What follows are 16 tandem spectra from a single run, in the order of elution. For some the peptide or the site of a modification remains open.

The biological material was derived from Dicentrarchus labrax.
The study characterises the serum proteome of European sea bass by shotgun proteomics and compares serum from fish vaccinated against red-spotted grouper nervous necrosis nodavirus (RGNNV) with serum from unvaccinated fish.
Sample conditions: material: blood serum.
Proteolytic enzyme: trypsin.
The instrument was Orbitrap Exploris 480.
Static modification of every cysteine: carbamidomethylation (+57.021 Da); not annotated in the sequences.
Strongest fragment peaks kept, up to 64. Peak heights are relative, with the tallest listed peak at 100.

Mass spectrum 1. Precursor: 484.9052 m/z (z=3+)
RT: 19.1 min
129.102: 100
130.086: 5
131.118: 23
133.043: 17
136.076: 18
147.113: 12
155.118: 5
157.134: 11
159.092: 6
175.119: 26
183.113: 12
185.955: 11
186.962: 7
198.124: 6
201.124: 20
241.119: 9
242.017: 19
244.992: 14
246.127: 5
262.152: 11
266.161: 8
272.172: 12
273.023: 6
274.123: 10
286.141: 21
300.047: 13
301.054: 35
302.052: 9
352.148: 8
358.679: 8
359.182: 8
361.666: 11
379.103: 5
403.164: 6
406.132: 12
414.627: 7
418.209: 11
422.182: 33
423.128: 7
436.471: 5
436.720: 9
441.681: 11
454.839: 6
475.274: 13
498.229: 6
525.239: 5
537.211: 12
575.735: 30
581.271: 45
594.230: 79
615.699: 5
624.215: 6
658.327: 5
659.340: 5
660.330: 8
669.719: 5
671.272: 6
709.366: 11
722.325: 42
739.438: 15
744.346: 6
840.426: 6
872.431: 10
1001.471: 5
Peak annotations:
175.12: y1 +R
418.21: y3 +NE
581.27: y4 +Y
709.37: y5 +K
1001.47: y7 +EY
658.33: y9²⁺ +KW
266.16: b2 +HK
744.35: b5 +WEY
872.43: b6 +K
436.72: b6²⁺
136.08: immonium Y
159.09: immonium W
Possible identities:
1. HKWEYKYNER (99%)
Modified residues: none; Share of listed intensity explained: 17%; Observed mass: 1451.694 Da; Residues the ladder does not order: E4-Y5, N8-E9

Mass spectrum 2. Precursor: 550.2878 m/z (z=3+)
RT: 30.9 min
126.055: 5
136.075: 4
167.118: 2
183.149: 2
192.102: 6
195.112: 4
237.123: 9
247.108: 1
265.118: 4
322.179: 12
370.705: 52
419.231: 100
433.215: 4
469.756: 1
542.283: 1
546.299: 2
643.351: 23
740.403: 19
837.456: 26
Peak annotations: no ion series assigned
Possible identities:
1. STGQLTTEIQDKATR (60%)
Observed mass: 1647.842 Da

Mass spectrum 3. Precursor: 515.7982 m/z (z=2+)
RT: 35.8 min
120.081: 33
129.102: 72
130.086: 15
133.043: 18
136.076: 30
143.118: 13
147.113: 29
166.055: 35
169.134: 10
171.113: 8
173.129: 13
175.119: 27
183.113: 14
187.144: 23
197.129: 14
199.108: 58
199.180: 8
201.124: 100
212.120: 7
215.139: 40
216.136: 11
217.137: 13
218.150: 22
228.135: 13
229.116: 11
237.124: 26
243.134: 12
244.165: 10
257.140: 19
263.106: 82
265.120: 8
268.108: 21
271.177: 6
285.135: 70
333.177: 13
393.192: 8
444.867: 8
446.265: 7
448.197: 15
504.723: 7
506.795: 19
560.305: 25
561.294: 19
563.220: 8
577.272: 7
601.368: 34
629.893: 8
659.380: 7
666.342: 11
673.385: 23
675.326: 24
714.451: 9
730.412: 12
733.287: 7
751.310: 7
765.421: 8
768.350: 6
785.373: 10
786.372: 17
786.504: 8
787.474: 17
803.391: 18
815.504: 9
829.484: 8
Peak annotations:
147.11: y1 +K
601.37: y7
714.45: y8 +L
815.50: y9 +T
129.10: y1-H2O
130.09: y1-NH3
506.80: prec-H2O²⁺
Possible identities:
1. QSTLGAGLGVK (90%)
Modified residues: none; Share of listed intensity explained: 15%; Observed mass: 1029.582 Da; Residues the ladder does not order: Q1-S2, G5-V10

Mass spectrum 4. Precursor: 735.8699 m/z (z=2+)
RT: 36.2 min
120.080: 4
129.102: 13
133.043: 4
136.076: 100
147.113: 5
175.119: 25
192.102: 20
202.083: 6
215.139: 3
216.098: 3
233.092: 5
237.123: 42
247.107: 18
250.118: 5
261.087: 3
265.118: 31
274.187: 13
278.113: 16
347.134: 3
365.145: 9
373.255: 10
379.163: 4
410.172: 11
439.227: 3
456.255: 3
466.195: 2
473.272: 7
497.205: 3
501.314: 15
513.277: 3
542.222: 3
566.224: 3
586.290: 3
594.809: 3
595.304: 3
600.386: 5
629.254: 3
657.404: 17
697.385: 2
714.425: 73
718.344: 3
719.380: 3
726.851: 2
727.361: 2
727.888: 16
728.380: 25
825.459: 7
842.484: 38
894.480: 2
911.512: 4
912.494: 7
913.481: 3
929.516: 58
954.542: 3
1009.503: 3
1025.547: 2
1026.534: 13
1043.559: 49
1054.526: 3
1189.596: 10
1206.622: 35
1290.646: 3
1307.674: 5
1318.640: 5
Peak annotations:
175.12: y1 +R
274.19: y2 +V
373.26: y3 +V
501.31: y4 +Q
600.39: y5 +V
657.40: y6 +G
714.43: y7 +G
842.48: y8 +Q
929.52: y9 +S
1043.56: y10 +N
1206.62: y11 +Y
1307.67: y12 +T
265.12: b2 +YT
542.22: b4 +YN
629.25: b5 +S
825.46: y8-NH3
911.51: y9-H2O
912.49: y9-NH3
456.26: y9-H2O²⁺
1025.55: y10-H2O
1026.53: y10-NH3
513.28: y10-H2O²⁺
1189.60: y11-NH3
594.81: y11-H2O²⁺
595.30: y11-NH3²⁺
1290.65: y12-NH3
247.11: b2-H2O
410.17: b3-H2O
237.12: a2
727.36: prec-NH3²⁺
202.08: internal NS
216.10: internal SQ
250.12: internal YN-CO
278.11: internal YN
347.13: internal YNS-H2O
365.15: internal YNS
379.16: internal TYN
466.20: internal TYNS
136.08: immonium Y
Possible identities:
1. YTYNSQGGVQVVR (99%)
Modified residues: none; Share of listed intensity explained: 82%; Observed mass: 1469.725 Da; Residues the ladder does not order: none

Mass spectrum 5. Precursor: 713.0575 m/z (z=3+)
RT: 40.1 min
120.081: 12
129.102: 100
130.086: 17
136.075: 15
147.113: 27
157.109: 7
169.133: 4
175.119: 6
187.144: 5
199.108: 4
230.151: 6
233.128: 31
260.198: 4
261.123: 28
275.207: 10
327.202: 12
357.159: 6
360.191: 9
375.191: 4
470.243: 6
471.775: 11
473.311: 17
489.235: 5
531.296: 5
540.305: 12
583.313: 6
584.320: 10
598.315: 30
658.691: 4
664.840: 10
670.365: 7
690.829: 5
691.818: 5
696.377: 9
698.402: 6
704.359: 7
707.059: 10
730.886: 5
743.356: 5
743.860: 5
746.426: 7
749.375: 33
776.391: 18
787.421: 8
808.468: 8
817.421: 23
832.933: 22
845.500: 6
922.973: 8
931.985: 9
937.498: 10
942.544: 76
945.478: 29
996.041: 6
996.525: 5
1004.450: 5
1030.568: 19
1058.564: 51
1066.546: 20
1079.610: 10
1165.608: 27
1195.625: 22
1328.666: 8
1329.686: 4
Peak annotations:
147.11: y1 +K
275.21: y2 +K
473.31: y4 +PT
746.43: y6 +CL
845.50: y7 +V
942.54: y8 +P
471.78: y8²⁺
1079.61: y9 +H
540.31: y9²⁺
817.42: b7
945.48: b8 +Q
1058.56: b9 +I
1195.63: b10 +H
598.32: b10²⁺
696.38: b12²⁺ +PV
776.39: b13²⁺ +C
832.93: b14²⁺ +L
931.99: b16²⁺ +PT
996.04: b17²⁺ +K
129.10: y1-H2O
130.09: y1-NH3
531.30: y9-H2O²⁺
584.32: b5-NH3
922.97: b16-H2O²⁺
1030.57: a9
707.06: prec-H2O³⁺
199.11: internal PT
230.15: internal TK
327.20: internal PTK
357.16: internal PVC
470.24: internal PVCL
120.08: immonium F
Possible identities:
1. RPVTFTDQIHPVCLPTKK (99%)
Modified residues: only the fixed ones; Share of listed intensity explained: 66%; Observed mass: 2136.151 Da; Residues the ladder does not order: R1-D7, P15-T16

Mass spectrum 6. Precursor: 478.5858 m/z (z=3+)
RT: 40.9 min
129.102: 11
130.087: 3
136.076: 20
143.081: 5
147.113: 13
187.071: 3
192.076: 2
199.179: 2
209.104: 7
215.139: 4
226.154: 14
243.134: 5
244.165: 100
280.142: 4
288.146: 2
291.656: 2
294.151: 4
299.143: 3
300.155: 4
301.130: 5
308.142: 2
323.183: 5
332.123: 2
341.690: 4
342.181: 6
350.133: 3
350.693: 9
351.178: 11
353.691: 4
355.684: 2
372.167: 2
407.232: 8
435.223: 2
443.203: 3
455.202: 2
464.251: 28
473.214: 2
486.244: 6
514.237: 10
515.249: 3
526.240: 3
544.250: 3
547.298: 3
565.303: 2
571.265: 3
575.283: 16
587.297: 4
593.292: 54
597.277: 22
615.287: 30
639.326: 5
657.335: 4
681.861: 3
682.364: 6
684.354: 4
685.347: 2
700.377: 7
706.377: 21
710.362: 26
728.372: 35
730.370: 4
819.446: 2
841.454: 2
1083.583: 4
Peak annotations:
147.11: y1 +K
244.17: y2 +P
407.23: y3 +Y
464.25: y4 +G
593.29: y5 +E
706.38: y6 +I
353.69: y6²⁺
1083.58: y9 +YTL
681.86: y12²⁺ +AAH
143.08: b2 +AA
351.18: b4 +AH
514.24: b5 +Y
615.29: b6 +T
728.37: b7 +L
841.45: b8 +I
129.10: y1-H2O
130.09: y1-NH3
226.15: y2-H2O
575.28: y5-H2O
288.15: y5-H2O²⁺
597.28: b6-H2O
299.14: b6-H2O²⁺
710.36: b7-H2O
355.68: b7-H2O²⁺
323.18: a4
486.24: a5
587.30: a6
700.38: a7
187.07: internal EG
209.10: internal AH
215.14: internal TL
243.13: internal IE
280.14: internal AAH
300.16: internal IEG
301.13: internal HY
332.12: internal EGY-H2O
350.13: internal EGY
372.17: internal AHY
443.20: internal AAHY
473.21: internal AHYT
136.08: immonium Y
Possible identities:
1. AAAHYTLIEGYPK (99%)
Modified residues: none; Share of listed intensity explained: 87%; Observed mass: 1432.736 Da; Residues the ladder does not order: A3-H4

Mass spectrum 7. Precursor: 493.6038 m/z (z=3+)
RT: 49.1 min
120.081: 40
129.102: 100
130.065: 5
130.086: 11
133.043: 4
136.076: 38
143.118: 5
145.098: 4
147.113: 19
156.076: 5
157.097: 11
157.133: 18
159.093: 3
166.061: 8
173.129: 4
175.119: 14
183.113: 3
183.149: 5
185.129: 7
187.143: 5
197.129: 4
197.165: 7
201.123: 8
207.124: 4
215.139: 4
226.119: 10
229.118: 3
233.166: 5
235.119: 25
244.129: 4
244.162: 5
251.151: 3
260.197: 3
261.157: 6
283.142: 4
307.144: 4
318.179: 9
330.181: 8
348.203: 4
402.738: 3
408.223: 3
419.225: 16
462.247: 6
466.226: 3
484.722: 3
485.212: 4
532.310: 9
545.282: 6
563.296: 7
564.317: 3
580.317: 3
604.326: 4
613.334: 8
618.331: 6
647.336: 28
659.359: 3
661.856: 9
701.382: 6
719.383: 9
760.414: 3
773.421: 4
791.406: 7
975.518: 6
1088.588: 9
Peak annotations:
147.11: y1 +K
261.16: y2 +N
318.18: y3 +G
419.23: y4 +T
532.31: y5 +L
647.34: y6 +D
760.41: y7 +L
975.52: y9 +NT
1088.59: y10 +L
613.33: y11²⁺ +H
661.86: y12²⁺ +P
157.10: b2 +GV
618.33: b6
719.38: b7 +T
130.09: y1-NH3
244.13: y2-NH3
604.33: y11-H2O²⁺
701.38: b7-H2O
408.22: b8-NH3²⁺
129.10: a2
187.14: internal TL-CO
197.13: internal VP
201.12: internal LD-CO
207.12: internal PH-CO
215.14: internal TL
229.12: internal LD
235.12: internal PH
251.15: internal HL
348.20: internal PHL
462.25: internal PHLN
563.30: internal PHLNT
Possible identities:
1. GVPHLNTLDLTGNK (99%)
Modified residues: none; Share of listed intensity explained: 58%; Observed mass: 1477.790 Da; Residues the ladder does not order: G1-V2

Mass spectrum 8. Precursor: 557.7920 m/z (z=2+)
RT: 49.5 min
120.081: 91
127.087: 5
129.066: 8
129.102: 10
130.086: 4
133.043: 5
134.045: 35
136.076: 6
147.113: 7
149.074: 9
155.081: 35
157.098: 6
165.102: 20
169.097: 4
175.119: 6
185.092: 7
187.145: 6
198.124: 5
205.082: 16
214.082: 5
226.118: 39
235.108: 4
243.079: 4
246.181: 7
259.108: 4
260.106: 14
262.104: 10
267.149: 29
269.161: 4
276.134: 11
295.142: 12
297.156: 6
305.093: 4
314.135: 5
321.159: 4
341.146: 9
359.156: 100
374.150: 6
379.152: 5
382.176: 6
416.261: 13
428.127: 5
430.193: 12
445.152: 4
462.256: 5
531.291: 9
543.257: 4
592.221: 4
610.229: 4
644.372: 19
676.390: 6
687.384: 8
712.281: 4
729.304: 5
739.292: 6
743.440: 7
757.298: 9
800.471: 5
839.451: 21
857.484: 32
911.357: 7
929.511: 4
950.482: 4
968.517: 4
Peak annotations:
147.11: y1 +K
246.18: y2 +V
462.26: y4 +TD
676.39: y6 +TI
839.45: y7 +Y
276.13: b2 +FQ
129.10: y1-H2O
130.09: y1-NH3
950.48: y8-NH3
259.11: b2-NH3
120.08: immonium F
136.08: immonium Y
Possible identities:
1. FQYTITDVK (99%)
Modified residues: none; Share of listed intensity explained: 23%; Observed mass: 1113.569 Da; Residues the ladder does not order: F1-Q2, T4-I5, T6-D7

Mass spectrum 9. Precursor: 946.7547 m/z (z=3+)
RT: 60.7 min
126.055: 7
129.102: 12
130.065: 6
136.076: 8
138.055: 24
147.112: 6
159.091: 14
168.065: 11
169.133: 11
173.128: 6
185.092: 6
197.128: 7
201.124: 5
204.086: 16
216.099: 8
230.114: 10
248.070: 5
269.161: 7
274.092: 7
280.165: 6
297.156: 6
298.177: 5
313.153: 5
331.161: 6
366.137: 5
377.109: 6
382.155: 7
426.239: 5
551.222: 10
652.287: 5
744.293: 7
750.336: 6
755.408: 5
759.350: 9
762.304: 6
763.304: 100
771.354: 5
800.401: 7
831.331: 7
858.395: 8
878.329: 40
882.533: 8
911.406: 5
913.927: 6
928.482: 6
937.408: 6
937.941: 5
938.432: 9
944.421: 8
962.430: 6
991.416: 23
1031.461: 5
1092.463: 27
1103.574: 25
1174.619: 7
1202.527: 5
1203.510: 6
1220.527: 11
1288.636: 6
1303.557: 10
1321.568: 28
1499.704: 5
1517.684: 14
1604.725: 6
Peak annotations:
551.22: y4
763.30: y6 +PD
382.16: y6²⁺
878.33: y7 +D
991.42: y8 +L
1092.46: y9 +T
1220.53: y10 +Q
759.35: y13²⁺ +PVT
1604.73: y14 +S
216.10: b3 +AGS
762.30: b8
962.43: b10 +SL
1321.57: b14
1517.68: b16 +PV
377.11: y3-H2O
1202.53: y10-H2O
1203.51: y10-NH3
652.29: y11-H2O²⁺
750.34: y13-H2O²⁺
297.16: b4-H2O
744.29: b8-H2O
831.33: b9-H2O
944.42: b10-H2O
1031.46: b11-H2O
1303.56: b14-H2O
169.13: internal PV-CO
173.13: internal SL-CO
185.09: internal SP
197.13: internal PV
201.12: internal SL
230.11: internal TQ
248.07: internal SC
280.17: internal PVT-H2O
298.18: internal PVT
313.15: internal QSP
331.16: internal TQT
Possible identities:
1. AGSVSCEASLSGQSPVTQTLDPDRCSE (90%)
Modified residues: only the fixed ones; Share of listed intensity explained: 64%; Observed mass: 2837.242 Da; Residues the ladder does not order: A1-S3, V4-A8, S9-L10, S11-Q13, P15-V16, P22-D23, R24-E27

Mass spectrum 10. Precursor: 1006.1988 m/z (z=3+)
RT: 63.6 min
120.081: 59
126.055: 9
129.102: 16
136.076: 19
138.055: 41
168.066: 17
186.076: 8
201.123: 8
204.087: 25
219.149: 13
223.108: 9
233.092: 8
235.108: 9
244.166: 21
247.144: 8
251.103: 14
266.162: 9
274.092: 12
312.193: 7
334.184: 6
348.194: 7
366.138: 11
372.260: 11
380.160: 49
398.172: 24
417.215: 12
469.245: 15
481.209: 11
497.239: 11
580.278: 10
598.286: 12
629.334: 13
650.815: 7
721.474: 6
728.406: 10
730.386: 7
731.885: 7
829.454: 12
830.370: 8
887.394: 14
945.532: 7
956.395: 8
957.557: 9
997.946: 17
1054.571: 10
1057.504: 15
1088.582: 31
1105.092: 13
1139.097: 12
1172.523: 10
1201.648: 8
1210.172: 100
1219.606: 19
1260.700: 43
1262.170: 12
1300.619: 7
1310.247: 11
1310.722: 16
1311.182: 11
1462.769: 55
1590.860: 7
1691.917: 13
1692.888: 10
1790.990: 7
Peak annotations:
244.17: y2 +PK
372.26: y3 +K
721.47: y6 +VLH
1462.77: y13
731.89: y13²⁺
1590.86: y14 +K
1691.92: y15 +T
1790.99: y16 +V
945.53: y17²⁺ +V
1054.57: y19²⁺ +SM
1105.09: y20²⁺ +T
1210.17: y22²⁺ +PL
1260.70: y23²⁺ +T
251.10: b2 +YS
398.17: b3 +F
497.24: b4 +V
598.29: b5 +T
129.10: y1-H2O
1201.65: y22-NH3²⁺
233.09: b2-H2O
380.16: b3-H2O
580.28: b5-H2O
223.11: a2
469.25: a4
201.12: internal VT
219.15: internal FV-CO
235.11: internal SF
247.14: internal FV
266.16: internal HK
312.19: internal TPL
348.19: internal FVT
417.22: internal SMVV
629.33: internal PLTSMV
120.08: immonium F
136.08: immonium Y
Possible identities:
1. YSFVTPLTSMVVTKPQGENTDVLHKPK (99%)
Modified residues: none; Share of listed intensity explained: 62%; Observed mass: 3015.575 Da; Residues the ladder does not order: Y1-S2, P6-L7, S9-M10, P15-D21, V22-H24, P26-K27

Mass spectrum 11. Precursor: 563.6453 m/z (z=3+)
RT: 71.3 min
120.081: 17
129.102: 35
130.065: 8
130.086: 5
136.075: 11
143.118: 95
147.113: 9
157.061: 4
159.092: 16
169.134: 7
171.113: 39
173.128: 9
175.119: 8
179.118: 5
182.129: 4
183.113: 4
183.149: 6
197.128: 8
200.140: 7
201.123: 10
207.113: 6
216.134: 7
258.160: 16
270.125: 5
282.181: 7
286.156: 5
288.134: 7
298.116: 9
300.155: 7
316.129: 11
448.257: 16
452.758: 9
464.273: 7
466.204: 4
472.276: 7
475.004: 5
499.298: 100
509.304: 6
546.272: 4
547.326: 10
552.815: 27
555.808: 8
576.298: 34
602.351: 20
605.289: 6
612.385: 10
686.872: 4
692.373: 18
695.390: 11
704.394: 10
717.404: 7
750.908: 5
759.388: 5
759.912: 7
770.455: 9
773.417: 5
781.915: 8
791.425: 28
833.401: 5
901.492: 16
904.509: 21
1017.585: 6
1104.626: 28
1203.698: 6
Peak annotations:
147.11: y1 +K
576.30: y6
704.39: y7 +K
791.43: y8 +S
904.51: y9 +L
452.76: y9²⁺
1017.59: y10 +L
509.30: y10²⁺
1104.63: y11 +S
552.82: y11²⁺
1203.70: y12 +V
602.35: y12²⁺
695.39: y13²⁺ +W
759.91: y14²⁺ +E
171.11: b2 +GL
300.16: b3 +E
129.10: y1-H2O
130.09: y1-NH3
773.42: y8-H2O
686.87: y13-NH3²⁺
750.91: y14-H2O²⁺
143.12: a2
173.13: internal SL-CO
183.11: internal SL-H2O
201.12: internal SL
216.13: internal SK
258.16: internal WV-CO
286.16: internal WV
288.13: internal EW-CO
298.12: internal EW-H2O
316.13: internal EW
Possible identities:
1. GLEWVSLLSKPSGSTK (99%)
Modified residues: none; Share of listed intensity explained: 58%; Observed mass: 1687.914 Da; Residues the ladder does not order: G1-L2, P11-T15

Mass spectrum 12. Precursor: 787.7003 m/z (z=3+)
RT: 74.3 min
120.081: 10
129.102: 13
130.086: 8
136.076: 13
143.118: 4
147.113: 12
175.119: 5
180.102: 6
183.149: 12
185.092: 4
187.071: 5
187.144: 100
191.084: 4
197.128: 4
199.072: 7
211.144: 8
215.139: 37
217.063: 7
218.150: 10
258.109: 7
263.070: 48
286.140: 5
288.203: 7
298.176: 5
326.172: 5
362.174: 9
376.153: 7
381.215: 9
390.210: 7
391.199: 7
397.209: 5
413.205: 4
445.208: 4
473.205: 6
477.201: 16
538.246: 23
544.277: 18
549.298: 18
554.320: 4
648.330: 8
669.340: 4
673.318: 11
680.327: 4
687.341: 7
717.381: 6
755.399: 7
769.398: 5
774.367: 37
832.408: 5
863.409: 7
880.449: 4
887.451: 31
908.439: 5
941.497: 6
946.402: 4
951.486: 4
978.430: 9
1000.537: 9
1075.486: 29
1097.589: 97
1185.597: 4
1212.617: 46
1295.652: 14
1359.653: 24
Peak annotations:
175.12: y1 +R
390.21: y4 +GSA
863.41: y8
978.43: y9 +D
1075.49: y10 +P
538.25: y10²⁺
187.07: b2 +GE
258.11: b3 +A
946.40: b9
Possible identities:
1. GEALTEETDVQLPDNMIDGSAR (90%)
Modified residues: none; Share of listed intensity explained: 11%; Observed mass: 2360.079 Da; Residues the ladder does not order: G1-E2, L4-D9, V10-L12, N15-D18, G19-A21
Further peaks fit a co-eluting peptide: TLM[+15.9949]DPIITEYYAK [z=2] - y1 147.11, b2 215.14, y2 218.15, b3 362.17, y3 381.22, b4 477.20, y4 544.28, y5 673.32, b6 687.34, y6 774.37, y7 887.45, y8 1000.54, y9 1097.59, y10 1212.62, y11 1359.65

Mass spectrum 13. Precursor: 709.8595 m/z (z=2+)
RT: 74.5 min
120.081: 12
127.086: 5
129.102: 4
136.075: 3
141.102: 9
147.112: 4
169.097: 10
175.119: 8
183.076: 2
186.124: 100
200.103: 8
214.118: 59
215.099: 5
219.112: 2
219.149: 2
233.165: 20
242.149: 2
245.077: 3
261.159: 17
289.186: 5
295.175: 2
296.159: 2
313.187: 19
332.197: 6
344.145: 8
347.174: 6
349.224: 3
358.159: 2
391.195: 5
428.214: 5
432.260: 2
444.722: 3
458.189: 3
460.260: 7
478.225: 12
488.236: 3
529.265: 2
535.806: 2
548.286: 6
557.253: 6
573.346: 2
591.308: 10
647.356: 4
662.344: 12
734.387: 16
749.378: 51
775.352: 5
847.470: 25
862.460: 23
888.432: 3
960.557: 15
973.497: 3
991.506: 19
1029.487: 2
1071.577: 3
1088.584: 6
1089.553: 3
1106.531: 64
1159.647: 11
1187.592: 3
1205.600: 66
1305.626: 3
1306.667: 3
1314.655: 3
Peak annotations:
175.12: y1 +R
391.20: y3 +SE
478.23: y4 +S
591.31: y5 +L
662.34: y6 +A
749.38: y7 +S
862.46: y8 +I
991.51: y9 +E
1106.53: y10 +D
1205.60: y11 +V
214.12: b2 +NV
313.19: b3 +V
428.21: b4 +D
557.25: b5 +E
973.50: y9-H2O
1187.59: y11-H2O
295.18: b3-H2O
296.16: b3-NH3
186.12: a2
529.27: a5
245.08: internal DE
344.15: internal VDE
358.16: internal DEI
Possible identities:
1. NVVDEISALSSER (99%)
Modified residues: none; Share of listed intensity explained: 66%; Observed mass: 1417.704 Da; Residues the ladder does not order: N1-V2, S11-E12
Further peaks fit a co-eluting peptide: IFAQIISVCVAAK [z=2] - y1 147.11, b2 261.16, y3 289.19, b3 332.20, y5 548.29, y6 647.36, y7 734.39, y8 847.47, y9 960.56, y11 1159.65

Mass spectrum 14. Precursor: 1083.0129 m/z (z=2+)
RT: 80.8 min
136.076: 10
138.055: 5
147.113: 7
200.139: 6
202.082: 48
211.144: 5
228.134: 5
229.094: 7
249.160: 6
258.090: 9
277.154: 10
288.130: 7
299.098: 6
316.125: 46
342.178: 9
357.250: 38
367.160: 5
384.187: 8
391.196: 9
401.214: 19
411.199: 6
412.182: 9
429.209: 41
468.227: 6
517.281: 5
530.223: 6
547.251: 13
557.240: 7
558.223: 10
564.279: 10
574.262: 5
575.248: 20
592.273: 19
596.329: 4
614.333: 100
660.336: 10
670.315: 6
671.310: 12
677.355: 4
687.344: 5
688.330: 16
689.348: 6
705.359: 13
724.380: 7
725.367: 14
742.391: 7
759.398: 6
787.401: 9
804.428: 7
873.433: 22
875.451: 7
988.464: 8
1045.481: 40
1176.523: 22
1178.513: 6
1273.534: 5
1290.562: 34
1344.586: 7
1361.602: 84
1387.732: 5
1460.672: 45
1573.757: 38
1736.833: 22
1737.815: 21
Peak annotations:
147.11: y1 +K
357.25: y3 +PL
517.28: y4 +C
614.33: y5 +P
742.39: y6 +Q
873.43: y7 +M
988.46: y8 +D
1045.48: y9 +G
1176.52: y10 +M
1290.56: y11 +N
1361.60: y12 +A
1460.67: y13 +V
1573.76: y14 +L
202.08: b2 +SN
316.13: b3 +N
429.21: b4 +L
592.27: b5 +Y
705.36: b6 +L
804.43: b7 +V
725.37: y6-NH3
1273.53: y11-NH3
1344.59: y12-NH3
299.10: b3-NH3
411.20: b4-H2O
412.18: b4-NH3
574.26: b5-H2O
575.25: b5-NH3
687.34: b6-H2O
688.33: b6-NH3
787.40: b7-NH3
288.13: a3
401.21: a4
564.28: a5
200.14: internal NL-CO
211.14: internal PL
228.13: internal NL
229.09: internal NN
249.16: internal LY-CO
258.09: internal PC
277.15: internal LY
342.18: internal NNL
391.20: internal NLY
468.23: internal PCPL
136.08: immonium Y
Possible identities:
1. SNNLYLVANMGDMQPCPLK (99%)
Modified residues: only the fixed ones; Share of listed intensity explained: 83%; Observed mass: 2164.011 Da; Residues the ladder does not order: S1-N2, P17-L18

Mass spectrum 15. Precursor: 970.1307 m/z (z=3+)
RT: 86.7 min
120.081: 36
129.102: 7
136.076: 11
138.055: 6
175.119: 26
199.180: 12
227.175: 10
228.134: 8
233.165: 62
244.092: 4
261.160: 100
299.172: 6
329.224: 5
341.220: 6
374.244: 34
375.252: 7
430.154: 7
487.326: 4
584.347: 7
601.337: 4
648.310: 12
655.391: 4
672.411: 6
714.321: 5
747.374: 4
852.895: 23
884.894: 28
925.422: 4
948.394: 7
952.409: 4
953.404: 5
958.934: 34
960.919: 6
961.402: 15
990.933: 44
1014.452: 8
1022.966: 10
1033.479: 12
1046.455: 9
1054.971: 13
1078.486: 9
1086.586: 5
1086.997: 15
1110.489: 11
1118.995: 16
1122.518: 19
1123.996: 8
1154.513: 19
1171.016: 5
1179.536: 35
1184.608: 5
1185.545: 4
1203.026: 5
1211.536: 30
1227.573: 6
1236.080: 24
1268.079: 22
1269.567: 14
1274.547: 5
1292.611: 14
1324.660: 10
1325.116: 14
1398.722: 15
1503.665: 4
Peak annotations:
175.12: y1 +R
714.32: y6
1033.48: y9 +GYV
884.89: y15²⁺
990.93: y17²⁺ +PD
1054.97: y18²⁺ +Q
1119.00: y19²⁺ +Q
1154.51: y20²⁺ +A
1211.54: y21²⁺ +N
1268.08: y22²⁺ +L
261.16: b2 +FL
374.24: b3 +I
487.33: b4 +L
672.41: b6 +NA
852.90: y15-CH4SO²⁺
958.93: y17-CH4SO²⁺
1022.97: y18-CH4SO²⁺
1046.46: y18-NH3²⁺
1087.00: y19-CH4SO²⁺
1110.49: y19-NH3²⁺
1122.52: y20-CH4SO²⁺
1179.54: y21-CH4SO²⁺
1203.03: y21-NH3²⁺
1236.08: y22-CH4SO²⁺
584.35: b5-NH3
655.39: b6-NH3
233.17: a2
199.18: internal LI-CO
227.18: internal LI
228.13: internal LN
299.17: internal LNA
341.22: internal ILN
120.08: immonium F
136.08: immonium Y
Possible identities:
1. FLILNAQQPDGMFREDGYVFSSAM[+15.9949]R (90%)
Modified residues: oxidation on M24; Share of listed intensity explained: 76%; Observed mass: 2907.370 Da; Residues the ladder does not order: F1-L2, P9-D10, G11-D16, G17-V19, F20-M24

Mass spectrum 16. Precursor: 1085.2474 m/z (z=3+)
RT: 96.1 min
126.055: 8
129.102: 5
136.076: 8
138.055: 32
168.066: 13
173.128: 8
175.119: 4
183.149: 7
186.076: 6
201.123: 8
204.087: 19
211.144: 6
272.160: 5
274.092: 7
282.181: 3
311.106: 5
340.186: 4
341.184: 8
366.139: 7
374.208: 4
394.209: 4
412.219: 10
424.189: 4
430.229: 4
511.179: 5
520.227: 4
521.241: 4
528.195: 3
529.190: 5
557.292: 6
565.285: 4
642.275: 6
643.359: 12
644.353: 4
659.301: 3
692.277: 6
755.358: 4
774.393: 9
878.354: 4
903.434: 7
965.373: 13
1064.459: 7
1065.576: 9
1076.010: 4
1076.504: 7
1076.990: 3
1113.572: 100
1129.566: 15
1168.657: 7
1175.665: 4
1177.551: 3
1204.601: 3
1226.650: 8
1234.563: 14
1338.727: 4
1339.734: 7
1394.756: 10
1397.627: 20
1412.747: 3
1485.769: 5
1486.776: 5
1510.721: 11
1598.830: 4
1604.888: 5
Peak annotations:
175.12: y1 +R
774.39: y7
903.43: y8 +E
1113.57: y10 +PL
557.29: y10²⁺
1226.65: y11 +I
1339.73: y12 +L
1486.78: y13 +M[+15.9949]
1412.75: y25²⁺
201.12: b2 +SI
272.16: b3 +A
430.23: b5 +SA
1168.66: b12
1394.76: b14 +PE
1604.89: b16 +PI
341.18: b4-H2O
412.22: b5-H2O
173.13: a2
183.15: internal PI-CO
211.14: internal PI
282.18: internal PAL
311.11: internal YM[+15.9949]
340.19: internal EPI
374.21: internal PIY
424.19: internal IYM[+15.9949]
521.24: internal PIYM[+15.9949]
136.08: immonium Y
Possible identities:
1. SIASAPALIKSEPEPIYM[+15.9949]LIPLEMPSANVR (90%)
Modified residues: oxidation on M18; Share of listed intensity explained: 47%; Observed mass: 3252.720 Da; Residues the ladder does not order: S1-I2, S4-A5, P6-E12, P13-E14, P15-I16, P21-L22, M24-V29
Further peaks fit a co-eluting peptide: QNSTDIIYGLVSWGDQCGR [z=2] - y4 520.23, b6 659.30, y6 692.28, y7 878.35, y9 1064.46, y11 1234.56, y12 1397.63